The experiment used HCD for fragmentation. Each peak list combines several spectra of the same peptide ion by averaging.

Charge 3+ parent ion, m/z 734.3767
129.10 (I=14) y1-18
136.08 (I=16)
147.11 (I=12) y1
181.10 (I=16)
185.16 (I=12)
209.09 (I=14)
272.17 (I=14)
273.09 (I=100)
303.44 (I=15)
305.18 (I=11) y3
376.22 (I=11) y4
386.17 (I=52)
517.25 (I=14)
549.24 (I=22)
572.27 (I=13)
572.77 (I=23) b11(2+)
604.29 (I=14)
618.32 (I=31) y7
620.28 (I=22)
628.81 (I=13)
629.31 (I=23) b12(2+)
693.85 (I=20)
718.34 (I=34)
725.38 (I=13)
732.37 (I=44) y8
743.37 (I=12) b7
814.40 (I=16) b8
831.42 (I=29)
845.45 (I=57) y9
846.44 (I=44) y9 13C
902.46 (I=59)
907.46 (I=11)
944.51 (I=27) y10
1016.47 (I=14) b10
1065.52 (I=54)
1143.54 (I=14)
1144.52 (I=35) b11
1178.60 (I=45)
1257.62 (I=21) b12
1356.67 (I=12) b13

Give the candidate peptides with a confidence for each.
VRLDGSN(deam)ASDQLVINGGQATGK
Conf.: confident

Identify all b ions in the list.
b7, b8, b10, b11, b12 and b13.

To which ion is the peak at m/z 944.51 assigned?
m/z 944.51 is y10: the last 10 residues (VINGGQATGK), charge 1+.

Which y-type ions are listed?
y1, y3, y4, y7, y8, y9 and y10.